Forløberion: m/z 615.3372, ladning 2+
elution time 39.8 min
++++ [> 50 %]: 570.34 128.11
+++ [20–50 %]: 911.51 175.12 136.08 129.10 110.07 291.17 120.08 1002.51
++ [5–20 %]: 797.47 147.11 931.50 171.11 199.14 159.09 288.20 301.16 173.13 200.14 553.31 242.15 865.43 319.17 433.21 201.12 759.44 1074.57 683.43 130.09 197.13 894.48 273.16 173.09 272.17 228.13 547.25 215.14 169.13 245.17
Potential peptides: {"(ac)-IYNNIPANLR": 0.85}
PTMs: acetylation on the N-terminus; Mass error: +2.8 ppm; Matched intensity: 59%; Bond coverage: 7 of 9; Neutral mass: 1228.660 Da
Annotation:
- y1, 175.12
- y2, 288.20
- y5, 570.34
- y6, 683.43
- y7, 797.47
- y8, 911.51
- y9, 1074.57
- b2, 319.17
- b3, 433.21
- b4, 547.25
- y5-NH3, 553.31
- y8-NH3, 894.48
- b2-H2O, 301.16
- a1, 128.11
- a2, 291.17
- int NI-CO, 200.14
- int NI, 228.13
- immonium Y, 136.08

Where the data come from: This sample is of Homo sapiens origin. Sample conditions: strain: HEK293T; material: cells; treatment: bait: NME4. The sample was digested using trypsin. Instrument: Q Exactive HF (fragmentation by HCD).